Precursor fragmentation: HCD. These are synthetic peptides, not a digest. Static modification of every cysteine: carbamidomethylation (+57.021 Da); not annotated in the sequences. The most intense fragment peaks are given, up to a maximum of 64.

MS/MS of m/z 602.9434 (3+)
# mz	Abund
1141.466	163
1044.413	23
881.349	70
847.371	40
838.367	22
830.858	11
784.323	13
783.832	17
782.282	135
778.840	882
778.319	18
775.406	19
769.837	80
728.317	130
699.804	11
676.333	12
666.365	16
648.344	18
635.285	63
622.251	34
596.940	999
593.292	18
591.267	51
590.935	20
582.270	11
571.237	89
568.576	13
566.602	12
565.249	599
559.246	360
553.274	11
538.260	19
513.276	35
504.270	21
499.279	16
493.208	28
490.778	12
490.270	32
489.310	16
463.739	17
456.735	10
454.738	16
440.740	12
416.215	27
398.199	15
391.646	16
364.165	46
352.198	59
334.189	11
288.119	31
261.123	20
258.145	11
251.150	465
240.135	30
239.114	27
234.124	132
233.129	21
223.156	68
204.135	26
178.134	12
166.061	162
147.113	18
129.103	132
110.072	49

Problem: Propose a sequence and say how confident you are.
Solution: IHTGEKPYVCEECGK
Confidence: secure, 99%

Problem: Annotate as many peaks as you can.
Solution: imm(H) 110.07, y1-H2O 129.10, y1 147.11, y2 204.14, a2 223.16, internal PY-CO 233.13, internal HT 239.11, internal EK-H2O 240.14, b2 251.15, internal EK 258.15, internal PY 261.12, internal TGE 288.12, b3-H2O 334.19, b3 352.20, y3 364.17, y6++ 391.65, internal TGEK 416.22, b8-H2O++ 454.74, b8++ 463.74, y4 493.21, b9-H2O++ 504.27, b9++ 513.28, b5 538.26, y14+++ 565.25, y9++ 571.24, b10++ 593.29, precursor-H2O+++ 596.94, y5 622.25, y10++ 635.29, b6-H2O 648.34, y11++ 699.80, y12++ 728.32, y13-H2O++ 769.84, y13++ 778.84, y6 782.28, b14++ 830.86, y14-H2O++ 838.37, y14++ 847.37, y7 881.35, y8 1044.41, y9 1141.47